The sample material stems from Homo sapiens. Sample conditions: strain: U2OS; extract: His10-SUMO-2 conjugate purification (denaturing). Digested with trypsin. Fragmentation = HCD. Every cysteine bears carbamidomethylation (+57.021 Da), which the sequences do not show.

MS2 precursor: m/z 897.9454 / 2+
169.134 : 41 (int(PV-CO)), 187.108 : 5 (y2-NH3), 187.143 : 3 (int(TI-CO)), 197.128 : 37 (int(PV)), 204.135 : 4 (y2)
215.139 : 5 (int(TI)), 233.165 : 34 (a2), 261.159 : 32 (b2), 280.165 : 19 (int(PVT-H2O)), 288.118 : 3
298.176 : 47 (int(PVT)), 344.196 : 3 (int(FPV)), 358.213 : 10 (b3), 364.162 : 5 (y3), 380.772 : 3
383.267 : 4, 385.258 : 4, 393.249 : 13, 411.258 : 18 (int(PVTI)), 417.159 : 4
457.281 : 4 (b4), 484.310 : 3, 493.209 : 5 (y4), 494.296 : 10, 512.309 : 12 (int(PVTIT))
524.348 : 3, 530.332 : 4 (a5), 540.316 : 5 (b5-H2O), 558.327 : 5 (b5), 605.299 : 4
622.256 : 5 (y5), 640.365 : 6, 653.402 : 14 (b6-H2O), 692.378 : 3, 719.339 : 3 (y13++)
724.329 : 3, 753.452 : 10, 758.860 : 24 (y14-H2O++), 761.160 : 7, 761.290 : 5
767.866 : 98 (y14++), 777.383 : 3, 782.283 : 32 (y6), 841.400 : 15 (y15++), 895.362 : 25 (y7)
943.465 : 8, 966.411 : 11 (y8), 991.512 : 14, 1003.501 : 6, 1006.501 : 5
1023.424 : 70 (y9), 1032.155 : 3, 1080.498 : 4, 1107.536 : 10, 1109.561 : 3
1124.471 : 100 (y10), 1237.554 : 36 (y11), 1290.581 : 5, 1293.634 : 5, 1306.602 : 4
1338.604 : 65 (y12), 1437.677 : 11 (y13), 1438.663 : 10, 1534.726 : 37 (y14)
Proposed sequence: IFPVTITGAICEECGK
Estimated confidence: 0.99
Monoisotopic mass: 1793.8692 Da
Share of listed intensity explained: 84%
Cleavages seen: 14 of 15
Observed mass: 1793.876 Da